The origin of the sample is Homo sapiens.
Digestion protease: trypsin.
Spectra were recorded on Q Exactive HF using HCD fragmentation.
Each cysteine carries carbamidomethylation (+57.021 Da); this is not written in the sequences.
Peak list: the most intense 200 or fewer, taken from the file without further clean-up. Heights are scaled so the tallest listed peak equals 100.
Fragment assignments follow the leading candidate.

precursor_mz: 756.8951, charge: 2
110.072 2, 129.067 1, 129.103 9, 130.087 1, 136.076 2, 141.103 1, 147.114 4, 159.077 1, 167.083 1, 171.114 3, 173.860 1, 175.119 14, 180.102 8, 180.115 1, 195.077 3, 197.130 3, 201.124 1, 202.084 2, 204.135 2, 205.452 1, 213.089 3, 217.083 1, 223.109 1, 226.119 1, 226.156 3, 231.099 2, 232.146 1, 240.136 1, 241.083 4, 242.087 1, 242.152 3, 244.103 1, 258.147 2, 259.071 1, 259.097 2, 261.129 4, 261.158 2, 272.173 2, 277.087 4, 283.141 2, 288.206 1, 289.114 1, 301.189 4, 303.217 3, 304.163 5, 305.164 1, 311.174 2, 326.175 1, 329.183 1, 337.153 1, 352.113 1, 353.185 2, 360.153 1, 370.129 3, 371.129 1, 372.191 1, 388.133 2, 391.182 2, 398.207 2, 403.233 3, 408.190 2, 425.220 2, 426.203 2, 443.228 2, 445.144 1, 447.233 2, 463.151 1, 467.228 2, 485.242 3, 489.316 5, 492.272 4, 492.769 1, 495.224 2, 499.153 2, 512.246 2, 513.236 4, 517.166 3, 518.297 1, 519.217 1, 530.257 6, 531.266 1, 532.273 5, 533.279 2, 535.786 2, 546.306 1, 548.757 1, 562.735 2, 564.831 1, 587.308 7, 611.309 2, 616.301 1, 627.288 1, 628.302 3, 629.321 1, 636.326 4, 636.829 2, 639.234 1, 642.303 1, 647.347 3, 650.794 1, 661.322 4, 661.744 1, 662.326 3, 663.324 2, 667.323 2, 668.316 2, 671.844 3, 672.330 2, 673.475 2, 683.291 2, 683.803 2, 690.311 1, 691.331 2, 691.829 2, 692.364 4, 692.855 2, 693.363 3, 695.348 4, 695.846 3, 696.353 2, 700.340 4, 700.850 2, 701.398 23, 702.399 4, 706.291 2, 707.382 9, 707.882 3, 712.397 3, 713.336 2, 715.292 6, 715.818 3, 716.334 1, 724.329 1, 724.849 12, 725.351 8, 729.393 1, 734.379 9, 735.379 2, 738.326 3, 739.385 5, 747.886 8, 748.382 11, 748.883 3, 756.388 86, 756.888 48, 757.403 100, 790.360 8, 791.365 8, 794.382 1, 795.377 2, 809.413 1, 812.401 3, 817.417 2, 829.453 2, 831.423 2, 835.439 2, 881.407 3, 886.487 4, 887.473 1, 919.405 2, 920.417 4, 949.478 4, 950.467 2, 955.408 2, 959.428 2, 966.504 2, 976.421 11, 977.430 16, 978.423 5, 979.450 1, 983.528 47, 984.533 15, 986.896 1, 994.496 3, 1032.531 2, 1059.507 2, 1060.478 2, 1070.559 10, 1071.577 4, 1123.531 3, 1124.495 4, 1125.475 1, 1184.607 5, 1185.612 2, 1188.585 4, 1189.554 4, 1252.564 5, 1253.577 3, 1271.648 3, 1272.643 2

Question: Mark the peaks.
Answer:
175.119: y(1)+
303.217: y(2)+
489.316: y(4)+
701.398: y(6)+
829.453: y(7)+
886.487: y(8)+
983.528: y(9)+
492.272: y(9)++
1070.559: y(10)+
535.786: y(10)++
1184.607: y(11)+
1271.648: y(12)+
636.326: y(12)++
671.844: y(13)++
700.340: y(14)++
171.114: b(2)+
242.152: b(3)+
329.183: b(4)+
443.228: b(5)+
530.257: b(6)+
812.401: b(9)+
587.308: y(5)-NH3+
966.504: y(9)-NH3+
691.829: y(14)-NH3++
311.174: b(4)-H2O+
425.220: b(5)-H2O+
426.203: b(5)-NH3+
512.246: b(6)-H2O+
513.236: b(6)-NH3+
794.382: b(9)-H2O+
795.377: b(9)-NH3+
661.322: b(14)-NH3++
301.189: a(4)+
747.886: p-H2O++
748.382: p-NH3++
129.067: int(GA)
159.077: int(AS)
202.084: int(SN)
213.089: int(PN[Deamidated])
226.119: int(QP)
283.141: int(PGQ)
289.114: int(SNS)
360.153: int(ASNS)
495.224: int(PGQPN[Deamidated])
531.266: b(6)+ M+1
636.829: y(12)++ M+1
702.399: y(6)+ M+1
748.883: p-NH3++ M+1
984.533: y(9)+ M+1
1185.612: y(11)+ M+1
1272.643: y(12)+ M+1

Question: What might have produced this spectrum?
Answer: LGASNSPGQPN[Deamidated]SVKR (prob. 98%)

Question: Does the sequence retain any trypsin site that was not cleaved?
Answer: 1 skipped, after K14.

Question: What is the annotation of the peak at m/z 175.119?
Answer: m/z 175.119 is labelled y(1)+, which refers to the last residue (R), charge 1+.

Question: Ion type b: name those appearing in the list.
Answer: b2, b3, b4, b5, b6 and b9.